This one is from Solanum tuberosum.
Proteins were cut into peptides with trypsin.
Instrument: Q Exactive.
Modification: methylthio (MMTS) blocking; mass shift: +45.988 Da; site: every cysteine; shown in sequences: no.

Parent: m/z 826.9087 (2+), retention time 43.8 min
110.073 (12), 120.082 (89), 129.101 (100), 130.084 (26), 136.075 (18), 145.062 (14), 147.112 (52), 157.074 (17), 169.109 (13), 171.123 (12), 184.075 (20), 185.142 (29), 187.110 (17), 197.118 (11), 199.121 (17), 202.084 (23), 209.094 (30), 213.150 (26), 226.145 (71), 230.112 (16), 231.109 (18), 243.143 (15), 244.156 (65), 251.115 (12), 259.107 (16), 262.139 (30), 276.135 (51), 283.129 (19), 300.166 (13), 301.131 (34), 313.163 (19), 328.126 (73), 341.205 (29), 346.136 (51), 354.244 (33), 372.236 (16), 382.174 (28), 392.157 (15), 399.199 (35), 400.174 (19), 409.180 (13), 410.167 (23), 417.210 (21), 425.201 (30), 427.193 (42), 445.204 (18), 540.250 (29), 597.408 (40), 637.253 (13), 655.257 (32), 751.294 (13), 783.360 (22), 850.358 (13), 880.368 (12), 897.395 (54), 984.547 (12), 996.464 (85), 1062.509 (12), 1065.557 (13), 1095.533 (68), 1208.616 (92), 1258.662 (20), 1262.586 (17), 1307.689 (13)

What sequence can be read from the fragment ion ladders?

The precursor, m/z 826.9087 with charge state 2+, has neutral mass 1651.803 Da.

Series: y; read from: C-terminus; start: water plus a proton (19.018):
y1 147.112: +128.094 = K
y2 262.139: +115.027 = D
y3 425.201: +163.062 = Y
y5 655.257: +230.056 = maybe D + D
y6 783.360: +128.103 = K
y7 897.395: +114.035 = N
y8 996.464: +99.069 = V
y9 1095.533: +99.069 = V
y10 1208.616: +113.083 = L/I
y11 1307.689: +99.073 = V
Delta mass, final y ion to intact peptide (MH+): 345.12 = a stretch that the mass alone does not identify

The b ions, taken from the N-terminus, build up from a proton (1.007):
b2 145.062: +144.055 = a gap (could be G + S, in either order)
b3 259.107: +114.045 = N
b4 346.136: +87.029 = S
b5 445.204: +99.068 = V

Sequence with mass gaps: [144.055 Da]NSVLVVNK[230.056 Da]YDK. Leu and Ile weigh the same, so both are written L.

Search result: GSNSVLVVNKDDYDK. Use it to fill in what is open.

144.055 = GS (calculated 144.053)
230.056 = DD (calculated 230.054)
Calculated mass 1651.805 Da; observed 1651.803 Da.

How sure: 99%
Interpreted peaks:
- 147.11: y1
- 262.14: y2
- 425.20: y3
- 655.26: y5
- 783.36: y6
- 897.40: y7
- 996.46: y8
- 1095.53: y9
- 1208.62: y10
- 1307.69: y11
- 145.06: b2
- 259.11: b3
- 346.14: b4
- 445.20: b5
- 129.10: y1-H2O
- 637.25: y5-H2O
- 880.37: y7-NH3
- 328.13: b4-H2O
- 427.19: b5-H2O
- 231.11: a3
- 417.21: a5
- 136.08: immonium Y